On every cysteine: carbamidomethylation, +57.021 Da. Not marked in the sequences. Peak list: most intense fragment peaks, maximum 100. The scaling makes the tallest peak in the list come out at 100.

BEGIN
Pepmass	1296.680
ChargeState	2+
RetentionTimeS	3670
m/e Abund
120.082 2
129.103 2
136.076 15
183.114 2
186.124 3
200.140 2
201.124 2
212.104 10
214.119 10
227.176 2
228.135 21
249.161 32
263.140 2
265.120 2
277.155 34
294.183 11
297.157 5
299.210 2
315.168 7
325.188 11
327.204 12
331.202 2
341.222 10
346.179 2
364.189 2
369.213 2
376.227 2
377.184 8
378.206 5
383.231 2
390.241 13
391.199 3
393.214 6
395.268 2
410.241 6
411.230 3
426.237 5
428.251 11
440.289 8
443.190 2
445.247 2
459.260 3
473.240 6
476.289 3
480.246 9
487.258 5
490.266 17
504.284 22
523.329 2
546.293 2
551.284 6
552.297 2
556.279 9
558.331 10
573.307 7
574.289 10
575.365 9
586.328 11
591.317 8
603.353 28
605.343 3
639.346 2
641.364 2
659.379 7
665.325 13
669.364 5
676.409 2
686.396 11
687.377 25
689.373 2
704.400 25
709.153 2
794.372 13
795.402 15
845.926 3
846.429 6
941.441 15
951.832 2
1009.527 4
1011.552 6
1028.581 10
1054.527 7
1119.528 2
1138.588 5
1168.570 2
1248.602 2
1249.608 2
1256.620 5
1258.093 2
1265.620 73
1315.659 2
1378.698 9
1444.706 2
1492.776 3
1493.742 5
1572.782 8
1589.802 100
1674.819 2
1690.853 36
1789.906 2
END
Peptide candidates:
1. GIKYILN(+0.98)VTPNLPNLFENAGEFK 0.55
2. GIKYILNVTPNLPNLFENAGEFK with an M+1 precursor 0.35
Measured neutral mass: 2591.345 Da
Peak identities, taking the likeliest candidate:
ion	m/z
imm F	120.082
y1-H2O	129.103
imm Y	136.076
internal VT-H2O	183.114
internal NL-CO	200.140
internal VT	201.124
internal PN	212.104
internal IL	227.176
internal NL	228.135
y2-NH3	277.155
y2	294.183
b3	299.210
internal PNL	325.188
internal YIL	390.241
internal TPNL	426.237
b4-NH3	445.247
y4	480.246
y5	551.284
b5-NH3	558.331
b5	575.365
y6	665.325
b13-NH3 2+	704.400
y7	794.372
y14 2+	795.402
y15 2+	845.926
y8	941.441
y18 2+	1009.527
y9	1054.527
y20-H2O 2+	1138.588
y10	1168.570
y11-NH3	1248.602
y11-NH3 13C	1249.608
y11	1265.620
y12	1378.698
y14-NH3	1572.782
y14	1589.802
y15	1690.853
y16	1789.906

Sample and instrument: Species: Homo sapiens. Spectra were acquired by HCD fragmentation.